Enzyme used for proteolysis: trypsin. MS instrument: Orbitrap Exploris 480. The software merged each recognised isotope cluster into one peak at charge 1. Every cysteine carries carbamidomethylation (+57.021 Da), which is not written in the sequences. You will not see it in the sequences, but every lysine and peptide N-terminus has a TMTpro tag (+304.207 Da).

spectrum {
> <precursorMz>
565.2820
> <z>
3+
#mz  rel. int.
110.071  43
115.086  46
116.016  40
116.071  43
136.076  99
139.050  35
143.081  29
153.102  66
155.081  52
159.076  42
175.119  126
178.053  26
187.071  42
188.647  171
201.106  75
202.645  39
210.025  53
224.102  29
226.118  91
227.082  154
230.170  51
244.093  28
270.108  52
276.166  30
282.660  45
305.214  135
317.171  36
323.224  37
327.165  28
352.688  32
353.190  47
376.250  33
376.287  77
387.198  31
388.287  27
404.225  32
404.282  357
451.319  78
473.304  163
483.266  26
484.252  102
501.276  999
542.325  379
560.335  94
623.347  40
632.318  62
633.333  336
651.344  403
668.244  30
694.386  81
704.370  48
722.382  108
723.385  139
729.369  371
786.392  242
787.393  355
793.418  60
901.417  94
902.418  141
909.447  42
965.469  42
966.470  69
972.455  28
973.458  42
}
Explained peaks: 175.119: y1 +R, 276.166: y2 +T, 404.225: y3 +Q, 501.276: y4 +P, 632.318: y5 +M, 729.369: y6 +P, 786.392: y7 +G, 901.417: y8 +D, 972.455: y9 +A, 404.282: b1 +V, 651.344: b3 +CS, 722.382: b4 +A, 793.418: b5 +A, 965.469: b7 +DG, 387.198: y3-NH3, 483.266: y4-H2O, 484.252: y4-NH3, 633.333: b3-H2O, 704.370: b4-H2O, 376.287: a1, 623.347: a3, 694.386: a4, 115.086: int AA-CO, 143.081: int AA, 155.081: int GP, 159.076: int SA, 187.071: int AD, 226.118: int PQ, 244.093: int ADG, 270.108: int DGP, 327.165: int PQT, 305.214: cleaved tag
Top candidate: VCSAADGPMPQTR (99%)
Modified residues: only the fixed ones
Cleavages seen: 11 of 12
Specificity: one end was not made by the enzyme
Order not shown by the fragments: C2-S3